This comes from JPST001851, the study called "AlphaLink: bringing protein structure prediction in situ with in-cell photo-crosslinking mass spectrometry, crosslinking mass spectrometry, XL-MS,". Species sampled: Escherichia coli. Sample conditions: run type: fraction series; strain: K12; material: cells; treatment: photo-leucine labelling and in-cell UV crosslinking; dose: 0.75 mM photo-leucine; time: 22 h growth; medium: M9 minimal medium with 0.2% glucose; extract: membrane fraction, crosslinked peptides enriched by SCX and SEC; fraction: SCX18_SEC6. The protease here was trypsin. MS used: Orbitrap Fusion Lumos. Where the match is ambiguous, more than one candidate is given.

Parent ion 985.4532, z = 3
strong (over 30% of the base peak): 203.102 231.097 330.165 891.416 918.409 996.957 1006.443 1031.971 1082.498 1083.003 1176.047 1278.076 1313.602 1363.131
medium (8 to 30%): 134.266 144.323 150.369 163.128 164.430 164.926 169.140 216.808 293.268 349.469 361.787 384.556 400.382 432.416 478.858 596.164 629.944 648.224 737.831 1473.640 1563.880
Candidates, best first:
* TEVAGM(ox)SVTAGVYGAAGHSSVDVKDDDGSR - 0.90
Modifications: oxidation on M6
Molecular formula: C120H192N36O49S
Calculated monoisotopic mass: 2953.3360 Da
Error: +0.6 ppm
Bond coverage: 7 of 29
Protein's organism: Escherichia coli
Observed mass: 2953.338 Da
Stretches of unproven order: T1-E2, A4-V8, A10-V12, Y13-V21, V23-R30
What each peak is: 203.102: a2, 231.097: b2, 330.165: b3, 891.416: y8, 918.409: y18²⁺, 1006.443: y9, 1031.971: y21²⁺, 1082.498: y22²⁺, 1083.003: y22²⁺ iso1